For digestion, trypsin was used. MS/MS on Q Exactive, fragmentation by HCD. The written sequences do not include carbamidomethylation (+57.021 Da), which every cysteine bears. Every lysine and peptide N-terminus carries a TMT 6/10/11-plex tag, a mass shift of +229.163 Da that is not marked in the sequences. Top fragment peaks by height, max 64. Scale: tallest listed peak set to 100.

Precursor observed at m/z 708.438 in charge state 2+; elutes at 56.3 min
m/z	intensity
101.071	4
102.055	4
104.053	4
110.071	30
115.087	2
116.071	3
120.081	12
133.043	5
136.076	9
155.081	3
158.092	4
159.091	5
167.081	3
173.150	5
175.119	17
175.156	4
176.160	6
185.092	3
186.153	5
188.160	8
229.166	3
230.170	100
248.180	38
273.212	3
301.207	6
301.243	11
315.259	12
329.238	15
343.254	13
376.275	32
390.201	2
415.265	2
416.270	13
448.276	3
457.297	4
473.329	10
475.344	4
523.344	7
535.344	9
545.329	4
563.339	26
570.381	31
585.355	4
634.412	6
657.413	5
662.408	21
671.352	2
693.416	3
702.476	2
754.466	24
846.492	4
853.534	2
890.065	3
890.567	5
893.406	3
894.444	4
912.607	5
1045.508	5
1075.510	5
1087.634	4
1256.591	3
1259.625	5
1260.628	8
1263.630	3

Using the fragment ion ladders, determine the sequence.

For precursor m/z 708.438 and charge 2+: neutral mass 1414.861 Da.

With water plus a proton (19.018) as the starting point, the y ladder from the C-terminus reads:
y1 376.275: +357.257 = K(+229.16)
y2 473.329: +97.054 = P
y3 570.381: +97.052 = P
y4 657.413: +87.032 = S
y5 754.466: +97.053 = P
y6 853.534: +99.068 = V
y8 1087.634: +234.100 = a gap that may be A + Y, or F + S, or H + P (this step gives no order)
Whole peptide (MH+) minus the last y ion: 328.23 = V with the terminal +229.16

b series (read from the N-terminus; start 1.007, a proton):
b1 329.238: +328.231 = V with the terminal +229.16
b2 416.270: +87.032 = S
b3 563.339: +147.069 = F
b4 662.408: +99.069 = V
b6 846.492: +184.084 = a gap that may be P + S (this step gives no order)
Remaining mass between the last b ion and MH+ - H2O: 551.37 = a gap, left open

The matching peptide is VSFVPSPPK; 1414.859 Da is its calculated mass.

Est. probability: 99%
Matched peaks: 120.081: Imm-F | 230.170: tag ion | 301.243: a1 | 329.238: b1 | 376.275: y1 | 416.270: b2 | 473.329: y2 | 535.344: a3 | 545.329: b3-H2O | 563.339: b3 | 570.381: y3 | 634.412: a4 | 657.413: y4 | 662.408: b4 | 754.466: y5 | 846.492: b6 | 853.534: y6 | 1087.634: y8